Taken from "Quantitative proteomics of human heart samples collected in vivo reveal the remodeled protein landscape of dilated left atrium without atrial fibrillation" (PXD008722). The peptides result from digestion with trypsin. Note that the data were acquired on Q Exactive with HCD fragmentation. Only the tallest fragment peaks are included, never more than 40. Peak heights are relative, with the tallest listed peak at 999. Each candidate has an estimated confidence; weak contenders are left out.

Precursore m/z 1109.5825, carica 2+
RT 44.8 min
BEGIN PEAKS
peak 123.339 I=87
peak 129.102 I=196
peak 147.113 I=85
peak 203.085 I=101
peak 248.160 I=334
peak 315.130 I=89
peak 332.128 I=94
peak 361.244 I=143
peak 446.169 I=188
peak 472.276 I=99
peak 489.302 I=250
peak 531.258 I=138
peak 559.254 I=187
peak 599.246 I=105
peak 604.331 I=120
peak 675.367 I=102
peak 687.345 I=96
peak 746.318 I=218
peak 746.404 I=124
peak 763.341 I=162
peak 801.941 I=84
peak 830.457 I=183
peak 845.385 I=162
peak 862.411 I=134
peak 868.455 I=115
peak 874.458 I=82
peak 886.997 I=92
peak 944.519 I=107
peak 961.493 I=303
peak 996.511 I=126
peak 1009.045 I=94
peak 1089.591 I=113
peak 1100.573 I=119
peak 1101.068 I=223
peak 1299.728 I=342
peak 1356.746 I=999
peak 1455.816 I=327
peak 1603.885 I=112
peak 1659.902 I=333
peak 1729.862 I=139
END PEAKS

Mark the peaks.
147.113: y1 +K; 248.160: y2 +T; 361.244: y3 +I; 489.302: y4 +Q; 604.331: y5 +D; 675.367: y6 +A; 746.404: y7 +A; 874.458: y8 +Q; 961.493: y9 +S; 1089.591: y10 +K; 1299.728: y12 +PL; 1356.746: y13 +G; 1455.816: y14 +V; 801.941: y15++ +F; 1659.902: y16 +G; 830.457: y16++; 886.997: y17++ +L; 203.085: b2 +MA; 332.128: b3 +E; 446.169: b4 +N; 559.254: b5 +L; 763.341: b7 +GF; 862.411: b8 +V; 1729.862: b17; 129.102: y1-H2O; 472.276: y4-NH3; 599.246: b6-NH3; 746.318: b7-NH3; 845.385: b8-NH3; 531.258: a5; 1100.573: p-H2O++; 1101.068: p-NH3++; 315.130: int(AEN)

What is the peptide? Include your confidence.
MAENLGFVGPLKSQAADQITK (99%)

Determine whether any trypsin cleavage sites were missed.
Missed after K12; count 1.

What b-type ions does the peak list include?
b2, b3, b4, b5, b7, b8 and b17.

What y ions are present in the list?
y1, y2, y3, y4, y5, y6, y7, y8, y9, y10, y12, y13, y14, y15, y16 and y17.

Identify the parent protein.
Succinate--CoA ligase [GDP-forming] subunit beta, mitochondrial (SUCLG2, Q96I99), residues 207 to 227.